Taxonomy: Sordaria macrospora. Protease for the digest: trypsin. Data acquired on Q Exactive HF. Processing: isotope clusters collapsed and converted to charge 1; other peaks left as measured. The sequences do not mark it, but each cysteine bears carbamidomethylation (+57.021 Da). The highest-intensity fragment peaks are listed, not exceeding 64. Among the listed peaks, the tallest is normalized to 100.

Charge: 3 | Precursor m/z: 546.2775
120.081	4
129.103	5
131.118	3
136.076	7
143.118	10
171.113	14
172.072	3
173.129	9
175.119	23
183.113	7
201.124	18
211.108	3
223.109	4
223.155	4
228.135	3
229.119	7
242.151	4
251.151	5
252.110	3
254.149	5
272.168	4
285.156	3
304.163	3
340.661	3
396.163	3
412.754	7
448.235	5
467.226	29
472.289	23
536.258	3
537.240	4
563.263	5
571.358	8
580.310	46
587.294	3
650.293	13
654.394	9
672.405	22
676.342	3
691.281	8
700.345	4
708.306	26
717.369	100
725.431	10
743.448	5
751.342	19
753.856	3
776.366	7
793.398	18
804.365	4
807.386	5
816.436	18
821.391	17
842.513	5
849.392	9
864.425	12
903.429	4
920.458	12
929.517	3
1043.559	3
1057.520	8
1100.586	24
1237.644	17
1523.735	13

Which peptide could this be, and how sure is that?
LGDNHGNIVHLYER
Posterior probability: 0.99
Next best: nothing close

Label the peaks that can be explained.
y1 +R (175.119), y2 +E (304.163), y3 +Y (467.226), y4 +L (580.310), y5 +H (717.369), y6 +V (816.436), y7 +I (929.517), y8 +N (1043.559), y9 +G (1100.586), y10 +H (1237.644), y11^2+ +N (676.342), y13 +GD (1523.735), b2 +LG (171.113), b5 +DNH (537.240), b7 +GN (708.306), b8 +I (821.391), b9 +V (920.458), b10 +H (1057.520), y5-NH3 (700.345), y13-NH3^2+ (753.856), b7-NH3 (691.281), b8-NH3 (804.365), b9-NH3 (903.429), a2 (143.118), a8 (793.398), int GN (172.072), int HL-CO (223.155), int NI (228.135), int HL (251.151), int NH (252.110), int GNI (285.156), imm. Y (136.076)

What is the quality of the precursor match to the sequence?
The mass error is -0.7 ppm, as the calculated m/z is 546.2779.

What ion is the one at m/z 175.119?
The peak at m/z 175.119 is y1: the last residue (R), charge 1+.

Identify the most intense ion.
The peak at m/z 717.369 comes from y5, that is, the last 5 residues (HLYER), charge 1+.

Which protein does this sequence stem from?
Pyruvate carboxylase (SMACR_05967, A0A8S8ZUM7), residues 237 to 250.